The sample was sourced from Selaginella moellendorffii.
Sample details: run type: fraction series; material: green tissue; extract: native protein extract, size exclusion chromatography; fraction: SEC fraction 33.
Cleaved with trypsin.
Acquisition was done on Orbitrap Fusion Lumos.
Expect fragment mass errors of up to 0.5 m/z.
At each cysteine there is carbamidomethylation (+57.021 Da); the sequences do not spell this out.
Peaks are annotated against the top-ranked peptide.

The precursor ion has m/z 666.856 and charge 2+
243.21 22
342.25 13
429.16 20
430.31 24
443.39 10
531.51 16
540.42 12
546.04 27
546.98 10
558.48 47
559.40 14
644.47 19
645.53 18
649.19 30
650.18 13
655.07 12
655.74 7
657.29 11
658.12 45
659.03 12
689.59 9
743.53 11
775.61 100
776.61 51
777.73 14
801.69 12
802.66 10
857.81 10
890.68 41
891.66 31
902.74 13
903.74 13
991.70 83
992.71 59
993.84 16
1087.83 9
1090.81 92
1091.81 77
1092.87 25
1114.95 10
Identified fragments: y7 = 775.61, y8 = 890.68, y9 = 991.70, y10 = 1090.81, y10++ = 546.04, b2 = 243.21, b3 = 342.25, b4 = 443.39, b5 = 558.48, b6 = 655.74, b10 = 1087.83, b5-H2O = 540.42, precursor-H2O++ = 658.12, b5 M+1 = 559.40, y7 M+1 = 776.61, y9 M+1 = 992.71, y10 M+1 = 1091.81
First choice: IEVTDPADFVVK
Confidence: very strong
PTMs: none
Calculated monoisotopic mass: 1331.6973 Da
Intensity explained: 66%
Bonds covered: 6 of 11
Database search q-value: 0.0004
Protein match: Single-stranded DNA binding protein Ssb-like OB fold domain-containing protein (SELMODRAFT_159151, D8RNU9)
Residues: 105-116
Protein's organism: Selaginella moellendorffii
Residues the ladder does not order: I1-E2, A7-V10, V11-K12